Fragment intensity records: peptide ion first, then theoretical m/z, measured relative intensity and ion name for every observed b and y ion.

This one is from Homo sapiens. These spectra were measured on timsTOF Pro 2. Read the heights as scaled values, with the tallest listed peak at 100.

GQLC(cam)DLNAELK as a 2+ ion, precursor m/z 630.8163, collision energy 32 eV
<peaks>
299.17/70 b3+
389.24/42 y3+
460.28/100 y4+
687.31/44 b6+
687.40/50 y6+
802.43/56 y7+
962.46/45 y8+
1075.55/68 y9+
</peaks>

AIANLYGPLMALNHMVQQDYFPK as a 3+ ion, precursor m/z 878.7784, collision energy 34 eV
<peaks>
370.21/45 b4+
391.23/35 y3+
483.29/72 b5+
554.30/40 y4+
646.36/94 b6+
703.38/21 b7+
740.39/49 b14++
760.37/22 y12++
795.89/44 y13++
855.45/50 b16++
925.44/24 y7+
966.48/29 y16++
994.99/47 y17++
1044.55/34 b10+
1076.52/100 y18++
1133.06/67 y19++
1190.08/35 y20++
1225.60/32 y21++
1406.65/32 y11+
</peaks>

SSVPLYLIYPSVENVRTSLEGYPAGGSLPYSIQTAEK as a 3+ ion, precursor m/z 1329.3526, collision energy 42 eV
<peaks>
576.30/100 y5+
647.34/62 y12++
647.34/55 b6+
760.42/69 b7+
841.43/89 y16++
873.51/60 b8+
1034.52/65 y20++
1036.57/21 b9+
1149.61/47 y10+
1234.64/74 b22++
1557.27/83 y29++
</peaks>

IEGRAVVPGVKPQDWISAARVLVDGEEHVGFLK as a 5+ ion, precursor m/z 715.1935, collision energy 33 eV
<peaks>
464.29/63 y4+
508.26/99 y9++
563.36/51 y5+
626.36/46 b6+
700.41/14 y6+
725.43/81 b7+
816.95/76 b15++
829.46/45 y7+
873.49/51 b16++
879.50/42 b9+
913.99/40 y17++
952.52/37 b18++
958.50/81 y8+
970.53/38 y18++
978.57/54 b10+
1015.52/56 y9+
1106.67/91 b11+
1121.09/100 y20++
1130.55/6 y10+
</peaks>

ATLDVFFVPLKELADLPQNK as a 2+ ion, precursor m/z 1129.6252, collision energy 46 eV
<peaks>
486.27/63 y4+
500.27/67 b5+
599.35/100 y5+
647.34/98 b6+
714.38/45 y6+
785.42/36 y7+
794.41/73 b7+
893.48/43 b8+
1365.77/22 y12+
1464.84/55 y13+
</peaks>